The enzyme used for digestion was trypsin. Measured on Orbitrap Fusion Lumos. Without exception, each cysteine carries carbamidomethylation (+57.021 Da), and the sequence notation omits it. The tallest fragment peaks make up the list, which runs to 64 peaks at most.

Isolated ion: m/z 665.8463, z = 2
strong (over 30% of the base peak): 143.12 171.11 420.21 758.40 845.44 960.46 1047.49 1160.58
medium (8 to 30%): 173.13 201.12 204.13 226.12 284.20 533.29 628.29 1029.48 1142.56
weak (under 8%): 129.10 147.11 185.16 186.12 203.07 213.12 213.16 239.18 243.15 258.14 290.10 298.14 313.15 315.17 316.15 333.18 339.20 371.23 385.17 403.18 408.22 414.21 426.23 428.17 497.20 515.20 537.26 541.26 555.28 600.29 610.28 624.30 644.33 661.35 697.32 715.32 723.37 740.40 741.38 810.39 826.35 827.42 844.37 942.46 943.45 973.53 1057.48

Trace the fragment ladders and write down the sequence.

With m/z 665.8463 and charge 2+, the precursor has a neutral mass of 1329.678 Da.

y series, C-terminal residue first, counted from water plus a proton (19.018):
y1 147.11: +128.09 = K
y2 204.13: +57.02 = G
y3 333.18: +129.05 = E
y4 420.21: +87.03 = S
y5 533.29: +113.08 = L/I
y6 661.35: +128.06 = Q
y7 758.40: +97.05 = P
y8 845.44: +87.04 = S
y9 960.46: +115.02 = D
y10 1047.49: +87.03 = S
y11 1160.58: +113.09 = L/I
Subtracting the last y ion from MH+: 170.11 = a gap that may be A + V, or G + L/I (this step gives no order)

Beginning at a proton (1.007), read the b ions from the N-terminus:
b2 171.11: +170.10 = a gap that may be A + V, or G + L/I (this step gives no order)
b3 284.20: +113.09 = L/I
b4 371.23: +87.03 = S

Putting the steps together: {170.10}LSDSPQLSEGK. This is not a full sequence. L = Leu or Ile.

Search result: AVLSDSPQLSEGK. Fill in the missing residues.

170.10 = AV (calculated 170.106)
The peptide's calculated mass is 1329.678 Da.

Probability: 99%
Peak labels: 129.10 -> y1-H2O | 143.12 -> a2 | 147.11 -> y1 | 171.11 -> b2 | 173.13 -> int. LS-CO | 185.16 -> int. VL-CO | 186.12 -> y2-H2O | 201.12 -> int. LS | 203.07 -> int. SD | 204.13 -> y2 | 213.16 -> int. VL | 226.12 -> int. PQ | 284.20 -> b3 | 290.10 -> int. SDS | 313.15 -> int. SPQ | 315.17 -> y3-H2O | 316.15 -> y3-NH3 | 333.18 -> y3 | 339.20 -> int. PQL | 371.23 -> b4 | 403.18 -> y4-NH3 | 414.21 -> y8-H2O^2 | 420.21 -> y4 | 426.23 -> int. SPQL | 428.17 -> int. DSPQ | 533.29 -> y5 | 555.28 -> b6-H2O | 661.35 -> y6 | 740.40 -> y7-H2O | 741.38 -> y7-NH3 | 758.40 -> y7 | 827.42 -> y8-H2O | 845.44 -> y8 | 960.46 -> y9 | 1029.48 -> y10-H2O | 1047.49 -> y10 | 1142.56 -> y11-H2O | 1160.58 -> y11